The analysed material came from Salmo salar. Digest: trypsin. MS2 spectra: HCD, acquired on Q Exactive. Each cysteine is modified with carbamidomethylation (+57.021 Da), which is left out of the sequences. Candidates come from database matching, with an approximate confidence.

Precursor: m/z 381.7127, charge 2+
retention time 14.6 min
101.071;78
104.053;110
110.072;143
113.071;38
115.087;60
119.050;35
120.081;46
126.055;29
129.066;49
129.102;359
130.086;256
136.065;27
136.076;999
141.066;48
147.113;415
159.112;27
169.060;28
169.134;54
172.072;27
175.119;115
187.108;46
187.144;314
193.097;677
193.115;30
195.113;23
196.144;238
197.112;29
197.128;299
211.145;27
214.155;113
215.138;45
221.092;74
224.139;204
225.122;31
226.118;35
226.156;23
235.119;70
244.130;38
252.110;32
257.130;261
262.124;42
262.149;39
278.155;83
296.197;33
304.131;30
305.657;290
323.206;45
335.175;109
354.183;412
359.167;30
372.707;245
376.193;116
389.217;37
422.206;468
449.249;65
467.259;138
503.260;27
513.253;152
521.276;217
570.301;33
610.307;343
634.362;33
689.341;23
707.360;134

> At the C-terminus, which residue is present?
Lysine, i.e. K.

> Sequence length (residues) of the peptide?
7 amino acid residues.

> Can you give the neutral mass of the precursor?
Applying (m/z − 1.00728) × 2 yields 761.411 Da.

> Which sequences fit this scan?
1) QLVSGMK: 99%

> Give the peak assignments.
101.071	a1
104.053	imm(M)
129.102	y1-18
130.086	y1-17
147.113	y1
214.155	a2
224.139	b2-18
225.122	b2-17
226.118	int VSG-18
244.130	int VSG
278.155	y2
323.206	b3-18
335.175	y3
372.707	p-18^2
422.206	y4
467.259	b5-18
503.260	y5-18
521.276	y5
634.362	y6
Probably mixed in: GYTLPPHNSR, 3+, precursor 381.20. Ions: y1 175.119, b2 221.092, y2 262.149, y3 376.193, y4 513.253, y5 610.307, y6 707.360